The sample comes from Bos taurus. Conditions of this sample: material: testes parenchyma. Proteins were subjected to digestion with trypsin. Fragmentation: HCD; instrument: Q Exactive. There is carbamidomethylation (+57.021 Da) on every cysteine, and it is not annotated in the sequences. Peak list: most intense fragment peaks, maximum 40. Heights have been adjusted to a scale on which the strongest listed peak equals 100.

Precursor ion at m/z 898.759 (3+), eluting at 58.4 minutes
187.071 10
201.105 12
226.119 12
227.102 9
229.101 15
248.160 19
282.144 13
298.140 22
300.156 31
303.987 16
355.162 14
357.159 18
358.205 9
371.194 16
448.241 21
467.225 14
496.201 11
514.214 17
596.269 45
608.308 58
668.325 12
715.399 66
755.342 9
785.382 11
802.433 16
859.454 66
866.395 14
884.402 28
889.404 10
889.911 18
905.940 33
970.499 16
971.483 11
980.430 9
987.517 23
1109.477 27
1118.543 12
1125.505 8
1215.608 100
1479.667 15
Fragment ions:
* 248.160 = y2 +TK
* 448.241 = y4 +AE
* 715.399 = y7 +PGL
* 358.205 = y7^2
* 802.433 = y8 +S
* 859.454 = y9 +G
* 987.517 = y10 +Q
* 1118.543 = y11 +M
* 1215.608 = y12 +P
* 608.308 = y12^2
* 785.382 = y15^2 +PQE
* 905.940 = y18^2 +PSG
* 187.071 = b2 +EG
* 300.156 = b3 +L
* 371.194 = b4 +A
* 668.325 = b7 +PEA
* 884.402 = b9 +SE
* 1125.505 = b12 +PSG
* 1479.667 = b15 +PQE
* 970.499 = y10-NH3
* 282.144 = b3-H2O
* 866.395 = b9-H2O
* 201.105 = PM-CO internal
* 226.119 = PQ internal
* 227.102 = PE internal
* 229.101 = PM internal
* 298.140 = APE internal
* 355.162 = PQE internal
* 357.159 = PMQ internal
* 467.225 = PSGPQ internal
* 514.214 = PEASE internal
* 596.269 = PSGPQE internal
What it could be:
1) EGLAPEASEPSGPQEPMQGSPGLAETK, 99%
Formula: C113H180N30O44S
Calculated monoisotopic mass: 2693.2490 Da
Matched intensity: 88%
Bond coverage: 14 of 26
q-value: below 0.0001
Protein: Lymphocyte specific protein 1 (LSP1, A0AAA9S939)
Position in protein: 331-357
Species: Bos taurus
Precursor neutral mass: 2693.255 Da
Stretches of unproven order: E1-G2, P5-A7, S8-E9, P10-G12, P13-E15, P21-L23, A24-E25, T26-K27